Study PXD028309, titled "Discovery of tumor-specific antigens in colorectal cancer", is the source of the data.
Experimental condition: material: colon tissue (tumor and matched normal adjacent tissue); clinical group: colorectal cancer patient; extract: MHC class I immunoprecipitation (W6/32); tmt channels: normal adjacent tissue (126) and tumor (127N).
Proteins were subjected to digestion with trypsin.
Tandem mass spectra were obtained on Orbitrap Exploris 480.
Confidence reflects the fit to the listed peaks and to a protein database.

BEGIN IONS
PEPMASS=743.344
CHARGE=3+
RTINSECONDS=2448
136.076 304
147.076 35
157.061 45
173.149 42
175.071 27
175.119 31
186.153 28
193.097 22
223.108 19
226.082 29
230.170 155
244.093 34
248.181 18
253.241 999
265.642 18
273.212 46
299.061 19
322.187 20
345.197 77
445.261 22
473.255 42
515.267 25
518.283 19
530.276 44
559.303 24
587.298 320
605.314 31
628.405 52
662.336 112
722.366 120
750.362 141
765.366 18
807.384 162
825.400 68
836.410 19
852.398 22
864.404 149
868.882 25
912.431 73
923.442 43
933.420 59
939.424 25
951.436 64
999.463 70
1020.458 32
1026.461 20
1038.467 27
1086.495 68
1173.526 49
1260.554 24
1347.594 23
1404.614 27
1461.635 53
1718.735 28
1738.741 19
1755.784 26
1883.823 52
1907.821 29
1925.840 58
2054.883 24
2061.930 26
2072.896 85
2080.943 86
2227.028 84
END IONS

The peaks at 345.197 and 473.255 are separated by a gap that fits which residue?
For a gap of 128.058, the match is glutamine (Q), with residue mass 128.059.

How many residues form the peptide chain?
20 residues.

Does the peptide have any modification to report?
Yes, this peptide has a TMT 6/10/11-plex tag on the N-terminus and deamidation on N1.

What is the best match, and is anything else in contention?
[TMT6plex]-N[Deamidated]QGGYGGSSSSSSYGSGRRF, firm

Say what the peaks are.
322.187 = y2 | 1883.823 = y19 | 345.197 = b1 | 473.255 = b2 | 530.276 = b3 | 587.298 = b4 | 750.362 = b5 | 807.384 = b6 | 864.404 = b7 | 951.436 = b8 | 1038.467 = b9 | 518.283 = y4-NH3 | 605.314 = y5-NH3 | 662.336 = y6-NH3 | 825.400 = y7-NH3 | 912.431 = y8-NH3 | 999.463 = y9-NH3 | 1086.495 = y10-NH3 | 1173.526 = y11-NH3 | 1260.554 = y12-NH3 | 1347.594 = y13-NH3 | 1404.614 = y14-NH3 | 1461.635 = y15-NH3 | 1738.741 = y18-NH3 | 933.420 = b8-H2O | 1020.458 = b9-H2O | 445.261 = a2 | 559.303 = a4 | 722.366 = a5 | 836.410 = a7 | 923.442 = a8 | 147.076 = internal-SS-CO | 157.061 = internal-SS-H2O | 175.071 = internal-SS | 136.076 = imm(Y) | 230.170 = whole tag

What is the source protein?
Heterogeneous nuclear ribonucleoprotein A1 (HNRNPA1, P09651), residues 353 to 372 (not unique: other genes encoding it, 1).

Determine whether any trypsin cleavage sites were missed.
2, on the C-terminal side of R18 and R19.